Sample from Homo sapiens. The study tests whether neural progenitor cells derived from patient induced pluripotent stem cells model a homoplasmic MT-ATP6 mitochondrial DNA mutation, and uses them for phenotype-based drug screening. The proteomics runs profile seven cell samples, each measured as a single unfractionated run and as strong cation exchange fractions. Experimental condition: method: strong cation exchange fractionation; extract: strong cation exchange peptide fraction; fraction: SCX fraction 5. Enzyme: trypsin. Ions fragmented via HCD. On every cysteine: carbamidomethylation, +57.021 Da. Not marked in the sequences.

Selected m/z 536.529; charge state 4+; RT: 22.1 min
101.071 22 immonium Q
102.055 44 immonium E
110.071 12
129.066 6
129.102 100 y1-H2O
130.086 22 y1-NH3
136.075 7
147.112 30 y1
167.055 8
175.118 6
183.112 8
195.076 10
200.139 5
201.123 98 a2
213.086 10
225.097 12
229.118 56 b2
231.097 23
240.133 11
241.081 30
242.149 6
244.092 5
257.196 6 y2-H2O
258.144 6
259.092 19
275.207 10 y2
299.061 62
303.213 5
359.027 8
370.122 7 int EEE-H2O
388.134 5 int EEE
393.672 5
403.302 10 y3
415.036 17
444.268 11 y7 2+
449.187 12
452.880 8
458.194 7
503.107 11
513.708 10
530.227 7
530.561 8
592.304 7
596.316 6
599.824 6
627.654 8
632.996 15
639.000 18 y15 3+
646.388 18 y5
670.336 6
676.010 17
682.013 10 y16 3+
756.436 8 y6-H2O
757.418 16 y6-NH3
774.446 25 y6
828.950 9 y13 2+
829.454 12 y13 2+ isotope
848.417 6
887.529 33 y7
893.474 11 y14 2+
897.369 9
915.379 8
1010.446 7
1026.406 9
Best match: VEEEEERNQILQNEKKK
Confidence: 99%
Modified residues: none
Calculated monoisotopic mass: 2142.0917 Da
Matched intensity: 56%
From protein: Myosin-10 (MYH10, P35580)
Position in protein: 931-947
Taxon: Homo sapiens
Order not shown by the fragments: E5-I10, N13-E14